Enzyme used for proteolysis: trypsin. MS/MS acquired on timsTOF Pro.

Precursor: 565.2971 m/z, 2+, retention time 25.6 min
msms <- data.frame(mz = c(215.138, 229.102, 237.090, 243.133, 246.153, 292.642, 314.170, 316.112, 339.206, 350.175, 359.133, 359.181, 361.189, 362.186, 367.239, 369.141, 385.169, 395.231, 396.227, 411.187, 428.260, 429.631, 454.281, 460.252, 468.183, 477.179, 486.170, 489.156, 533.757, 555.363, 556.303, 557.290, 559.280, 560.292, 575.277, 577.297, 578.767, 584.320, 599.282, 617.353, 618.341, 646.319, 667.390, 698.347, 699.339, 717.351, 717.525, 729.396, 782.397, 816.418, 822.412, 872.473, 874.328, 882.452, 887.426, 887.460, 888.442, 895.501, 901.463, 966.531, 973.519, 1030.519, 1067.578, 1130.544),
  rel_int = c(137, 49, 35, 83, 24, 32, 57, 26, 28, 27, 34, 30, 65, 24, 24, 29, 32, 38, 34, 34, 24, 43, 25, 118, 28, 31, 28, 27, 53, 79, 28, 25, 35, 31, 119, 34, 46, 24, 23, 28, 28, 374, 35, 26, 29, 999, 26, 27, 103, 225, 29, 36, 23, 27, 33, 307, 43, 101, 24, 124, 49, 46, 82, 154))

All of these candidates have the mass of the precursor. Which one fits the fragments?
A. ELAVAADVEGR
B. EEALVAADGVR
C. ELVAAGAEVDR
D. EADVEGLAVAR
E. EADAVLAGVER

Answer: A
Matched b and y ion counts: 10 for A, 0 for B, 5 for C, 2 for D and 2 for E.

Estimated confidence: near certain
Ion assignments:
361.189	y3
460.252	y4
575.277	y5
646.319	y6
717.351	y7
359.181	y7^2+
816.418	y8
887.460	y9
243.133	b2
314.170	b3
699.339	y7-18
350.175	y7-18^2+
395.231	b4-18
215.138	a2